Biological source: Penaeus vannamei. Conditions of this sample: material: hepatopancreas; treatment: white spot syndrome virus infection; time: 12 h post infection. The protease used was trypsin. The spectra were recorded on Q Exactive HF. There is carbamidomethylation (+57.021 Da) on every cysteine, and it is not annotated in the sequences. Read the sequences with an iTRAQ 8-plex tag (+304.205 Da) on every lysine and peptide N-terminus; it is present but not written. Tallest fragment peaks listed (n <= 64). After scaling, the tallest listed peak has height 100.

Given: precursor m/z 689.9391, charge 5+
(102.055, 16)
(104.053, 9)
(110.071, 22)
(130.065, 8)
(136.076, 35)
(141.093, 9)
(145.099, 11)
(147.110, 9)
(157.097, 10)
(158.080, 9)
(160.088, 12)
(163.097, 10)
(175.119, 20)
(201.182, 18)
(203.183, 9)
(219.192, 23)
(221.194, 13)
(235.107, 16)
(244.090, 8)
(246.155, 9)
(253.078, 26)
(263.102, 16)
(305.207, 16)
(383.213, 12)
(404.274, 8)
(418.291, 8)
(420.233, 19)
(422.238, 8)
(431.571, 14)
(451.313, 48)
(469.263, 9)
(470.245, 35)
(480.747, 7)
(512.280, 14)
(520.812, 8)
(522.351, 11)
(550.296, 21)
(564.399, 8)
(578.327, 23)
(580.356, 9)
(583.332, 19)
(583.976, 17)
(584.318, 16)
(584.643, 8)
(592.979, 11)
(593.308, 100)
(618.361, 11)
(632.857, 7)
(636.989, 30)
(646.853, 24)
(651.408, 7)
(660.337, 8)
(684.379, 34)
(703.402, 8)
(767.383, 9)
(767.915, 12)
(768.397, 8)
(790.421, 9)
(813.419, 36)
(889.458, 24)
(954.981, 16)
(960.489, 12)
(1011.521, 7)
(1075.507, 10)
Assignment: KSTDDHLENEMIFDSN[Deamidated]FETLSHAR - very likely, 95%
Modifications: deamidation on N16
Share of listed intensity explained: 57%
Cleavages seen: 18 of 23
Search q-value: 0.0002
From protein: Beta-1,3-glucan binding protein (C7M84_011250, A0A423T1V1)
Location: 1339-1362
Protein's organism: Penaeus vannamei
Neutral mass: 3444.659 Da
Explained peaks:
immonium E	102.06
immonium M	104.05
immonium H	110.07
y1	175.12
internal-FD-CO	235.11
internal-EN	244.09
y2	246.16
internal-FD	263.10
y3	383.21
b6^3	431.57
b7^3	469.26
y4	470.25
y8^2	480.75
b8^3	512.28
b4^2	520.81
b9^3	550.30
b5^2	578.33
y5	583.33
b10^3	593.31
b11^3	636.99
b6^2	646.85
y6	684.38
b7^2	703.40
b8^2	767.92
y7	813.42
b10^2	889.46
b11^2	954.98
y8	960.49
b12^2	1011.52
y9	1075.51